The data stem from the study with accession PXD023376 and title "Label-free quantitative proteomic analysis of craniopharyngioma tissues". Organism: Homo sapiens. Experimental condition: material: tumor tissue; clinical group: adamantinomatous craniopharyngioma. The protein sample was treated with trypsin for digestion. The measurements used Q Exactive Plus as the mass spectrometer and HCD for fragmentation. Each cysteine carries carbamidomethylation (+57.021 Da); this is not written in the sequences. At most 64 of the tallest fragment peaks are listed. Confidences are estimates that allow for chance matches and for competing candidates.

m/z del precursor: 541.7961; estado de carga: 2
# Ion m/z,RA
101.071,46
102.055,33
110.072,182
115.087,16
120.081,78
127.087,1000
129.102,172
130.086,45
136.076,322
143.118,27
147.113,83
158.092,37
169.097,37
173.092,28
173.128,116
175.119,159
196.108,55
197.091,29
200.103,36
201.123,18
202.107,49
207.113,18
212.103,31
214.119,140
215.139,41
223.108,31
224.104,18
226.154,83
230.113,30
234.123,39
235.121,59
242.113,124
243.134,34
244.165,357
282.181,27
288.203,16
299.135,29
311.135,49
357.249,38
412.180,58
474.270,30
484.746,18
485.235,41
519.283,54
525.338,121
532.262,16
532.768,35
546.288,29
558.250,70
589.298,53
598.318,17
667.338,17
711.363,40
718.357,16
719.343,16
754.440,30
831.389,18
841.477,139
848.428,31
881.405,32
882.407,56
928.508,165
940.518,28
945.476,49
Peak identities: [(147.113, "y1"), (244.165, "y2"), (357.249, "y3"), (525.338, "y5"), (754.440, "y7"), (841.477, "y8"), (928.508, "y9"), (242.113, "b3"), (558.250, "b6"), (129.102, "y1-H2O"), (130.086, "y1-NH3"), (226.154, "y2-H2O"), (224.104, "b3-H2O"), (311.135, "b4-H2O"), (412.180, "b5-H2O"), (127.087, "a2"), (214.119, "a3"), (169.097, "int. PA"), (212.103, "int. TQ-H2O"), (230.113, "int. TQ"), (282.181, "int. PAL"), (101.071, "Q immonium")]
Likeliest peptide: GPSSTQPALPK (confident)
Modifications: none
Elemental formula: C47H79N13O16
Theoretical neutral mass: 1081.5768 Da
Error: +0.8 ppm
Bonds covered: 7 of 10
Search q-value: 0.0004
Protein: NADH dehydrogenase [ubiquinone] iron-sulfur protein 7, mitochondrial (NDUFS7, O75251)
Location: 38-48
Precursor neutral mass: 1081.578 Da
Residues whose order the peaks leave open: G1-P2, T5-Q6, P7-A8